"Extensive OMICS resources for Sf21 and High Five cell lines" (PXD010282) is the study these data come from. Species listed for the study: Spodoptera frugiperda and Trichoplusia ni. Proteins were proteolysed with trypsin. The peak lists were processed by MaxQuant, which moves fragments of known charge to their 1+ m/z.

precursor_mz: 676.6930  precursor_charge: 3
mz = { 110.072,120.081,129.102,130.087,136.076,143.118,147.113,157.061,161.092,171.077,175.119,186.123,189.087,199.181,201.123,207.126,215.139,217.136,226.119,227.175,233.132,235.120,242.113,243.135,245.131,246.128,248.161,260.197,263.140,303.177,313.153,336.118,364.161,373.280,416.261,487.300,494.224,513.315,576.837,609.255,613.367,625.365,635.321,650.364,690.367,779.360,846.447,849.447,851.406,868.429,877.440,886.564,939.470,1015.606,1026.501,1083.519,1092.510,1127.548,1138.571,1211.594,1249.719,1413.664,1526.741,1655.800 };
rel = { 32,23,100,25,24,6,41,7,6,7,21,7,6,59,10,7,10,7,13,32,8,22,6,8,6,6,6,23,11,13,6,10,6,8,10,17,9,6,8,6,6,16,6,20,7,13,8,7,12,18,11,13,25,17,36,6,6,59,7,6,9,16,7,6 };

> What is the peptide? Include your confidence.
SDKYDGLPHESLALEILK (99%)

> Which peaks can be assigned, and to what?
129.102 = y1-H2O | 147.113 = y1 | 110.072 = imm. H | 130.087 = y1-NH3 | 136.076 = imm. Y | 260.197 = y2 | 1015.606 = y9 | 1413.664 = b13 | 625.365 = y11^2 | 886.564 = y8 | 779.360 = b7 | 336.118 = internal YDG | 1249.719 = y11 | 494.224 = b4 | 576.837 = y10^2 | 373.280 = y3 | 849.447 = y15^2 | 1526.741 = b14 | 364.161 = internal PHE | 313.153 = b3-H2O | 609.255 = b5 | 1655.800 = b15

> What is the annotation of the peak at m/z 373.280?
What appears at m/z 373.280 is y3, namely the last 3 residues (ILK), charge 1+.

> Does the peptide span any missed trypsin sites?
Yes, 1; the enzyme did not cut after K3.

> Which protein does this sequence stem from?
Protein maelstrom homolog isoform X1 (LOC118267391, A0A9R0D225, Spodoptera frugiperda), residues 257 to 274 (other genes whose proteins hold it: 1).